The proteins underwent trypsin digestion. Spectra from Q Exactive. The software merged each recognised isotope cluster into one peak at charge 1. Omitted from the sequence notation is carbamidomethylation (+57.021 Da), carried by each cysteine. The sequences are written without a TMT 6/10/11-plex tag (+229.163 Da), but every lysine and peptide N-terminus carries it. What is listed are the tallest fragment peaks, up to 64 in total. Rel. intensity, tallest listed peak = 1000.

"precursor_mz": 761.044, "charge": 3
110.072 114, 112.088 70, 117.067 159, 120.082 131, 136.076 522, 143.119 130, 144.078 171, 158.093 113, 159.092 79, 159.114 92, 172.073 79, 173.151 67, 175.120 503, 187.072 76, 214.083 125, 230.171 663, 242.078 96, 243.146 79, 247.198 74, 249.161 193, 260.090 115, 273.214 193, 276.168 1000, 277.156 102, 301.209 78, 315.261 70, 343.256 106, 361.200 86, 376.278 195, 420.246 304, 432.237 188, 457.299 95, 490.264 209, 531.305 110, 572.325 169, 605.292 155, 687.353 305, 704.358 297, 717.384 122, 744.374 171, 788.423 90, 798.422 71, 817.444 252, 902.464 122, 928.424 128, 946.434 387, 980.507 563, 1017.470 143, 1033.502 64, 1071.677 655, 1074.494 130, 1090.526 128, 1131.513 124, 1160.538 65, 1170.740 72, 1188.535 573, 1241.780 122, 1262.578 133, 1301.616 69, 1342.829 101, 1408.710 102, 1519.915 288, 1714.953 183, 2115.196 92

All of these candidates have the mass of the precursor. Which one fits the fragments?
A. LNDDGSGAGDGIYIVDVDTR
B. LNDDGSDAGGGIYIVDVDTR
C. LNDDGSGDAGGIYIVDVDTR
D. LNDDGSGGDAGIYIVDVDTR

B, namely LNDDGSDAGGGIYIVDVDTR. Matched b and y fragment ions: 15 for A, 18 for B, 16 for C and 15 for D.

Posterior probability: 99%
Peak assignments:
276.168	y2
230.171	whole tag
1188.535	b11
980.507	y8
136.076	immonium Y
175.120	y1
946.434	b7
687.353	b4
704.358	y6
817.444	y7
490.264	y4
249.161	IY-CO internal
744.374	b5
572.325	b3
605.292	y5
1017.470	b8
1074.494	b9
928.424	b7-H2O
1131.513	b10
260.090	DGS internal
158.093	y1-NH3
343.256	b1
277.156	IY internal
242.078	DGS-H2O internal
457.299	b2
172.073	GGG internal
187.072	DA internal
315.261	a1
112.088	immonium R-NH3
1301.616	b12
1160.538	a11